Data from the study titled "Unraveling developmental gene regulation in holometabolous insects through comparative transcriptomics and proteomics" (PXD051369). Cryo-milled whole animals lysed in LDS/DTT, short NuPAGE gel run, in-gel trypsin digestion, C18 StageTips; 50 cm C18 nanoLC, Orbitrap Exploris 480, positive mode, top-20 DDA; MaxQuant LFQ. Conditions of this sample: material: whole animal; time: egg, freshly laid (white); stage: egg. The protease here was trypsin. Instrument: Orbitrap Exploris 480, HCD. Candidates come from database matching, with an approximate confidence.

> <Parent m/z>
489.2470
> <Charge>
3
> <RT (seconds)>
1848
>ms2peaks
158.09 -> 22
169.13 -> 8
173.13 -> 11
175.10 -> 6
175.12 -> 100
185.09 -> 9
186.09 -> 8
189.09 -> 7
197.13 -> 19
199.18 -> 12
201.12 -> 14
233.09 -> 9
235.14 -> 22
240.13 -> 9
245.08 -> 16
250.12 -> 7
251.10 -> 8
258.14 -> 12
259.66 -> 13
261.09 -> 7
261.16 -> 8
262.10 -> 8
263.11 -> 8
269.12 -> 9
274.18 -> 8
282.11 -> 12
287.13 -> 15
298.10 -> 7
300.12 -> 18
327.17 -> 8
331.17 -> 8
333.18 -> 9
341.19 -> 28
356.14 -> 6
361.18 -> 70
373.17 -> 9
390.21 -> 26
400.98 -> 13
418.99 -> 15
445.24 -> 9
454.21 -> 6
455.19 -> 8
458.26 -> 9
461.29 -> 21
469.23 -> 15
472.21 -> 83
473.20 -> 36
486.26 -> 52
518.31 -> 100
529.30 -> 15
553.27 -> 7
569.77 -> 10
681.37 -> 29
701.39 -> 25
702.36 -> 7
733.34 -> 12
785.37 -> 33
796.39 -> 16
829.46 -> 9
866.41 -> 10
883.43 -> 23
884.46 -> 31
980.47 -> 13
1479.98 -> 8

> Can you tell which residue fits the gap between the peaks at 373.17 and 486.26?
Observed 113.09, residue mass 113.08, matched to leucine or isoleucine (L/I).

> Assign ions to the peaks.
461.29 y4, 518.31 y5, 259.66 y5++, 681.37 y6, 341.19 y6++, 796.39 y7, 883.43 y8, 980.47 y9, 258.14 b2, 373.17 b3, 486.26 b4, 785.37 b7, 866.41 y8-NH3, 240.13 b2-H2O, 356.14 b3-NH3, 469.23 b4-NH3, 327.17 b6-NH3++, 458.26 a4, 282.11 int(PSD-H2O), 300.12 int(PSD)

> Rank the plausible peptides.
KEDLPSDYGGTRK
Posterior probability: 0.99